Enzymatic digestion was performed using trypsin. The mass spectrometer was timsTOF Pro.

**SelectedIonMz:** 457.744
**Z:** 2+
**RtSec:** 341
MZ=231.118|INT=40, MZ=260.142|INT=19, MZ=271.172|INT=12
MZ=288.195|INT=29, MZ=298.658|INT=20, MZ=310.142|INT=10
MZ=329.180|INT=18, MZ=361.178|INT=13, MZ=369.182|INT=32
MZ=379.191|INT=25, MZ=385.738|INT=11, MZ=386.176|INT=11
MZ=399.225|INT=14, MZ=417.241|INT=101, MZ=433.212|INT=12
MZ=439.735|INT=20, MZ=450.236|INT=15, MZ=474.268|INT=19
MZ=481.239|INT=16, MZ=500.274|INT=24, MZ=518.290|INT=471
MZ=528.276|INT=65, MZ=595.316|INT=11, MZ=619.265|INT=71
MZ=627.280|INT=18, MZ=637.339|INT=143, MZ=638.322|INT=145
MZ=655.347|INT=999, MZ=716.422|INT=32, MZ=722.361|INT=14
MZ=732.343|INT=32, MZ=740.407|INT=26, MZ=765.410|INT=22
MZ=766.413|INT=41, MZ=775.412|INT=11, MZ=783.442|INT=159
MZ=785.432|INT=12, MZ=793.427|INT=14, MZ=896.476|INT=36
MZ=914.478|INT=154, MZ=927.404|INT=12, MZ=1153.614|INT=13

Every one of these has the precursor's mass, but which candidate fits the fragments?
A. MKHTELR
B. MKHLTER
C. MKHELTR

Candidate A.

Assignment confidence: 0.99
Assignments: 260.142 b2, 271.172 y2-17, 379.191 b3-18, 417.241 y3, 481.239 internal HTEL, 500.274 y4-18, 518.290 y4, 627.280 b5, 637.339 y5-18, 638.322 y5-17, 655.347 y5, 722.361 b6-18, 766.413 y6-17, 783.442 y6, 914.478 precursor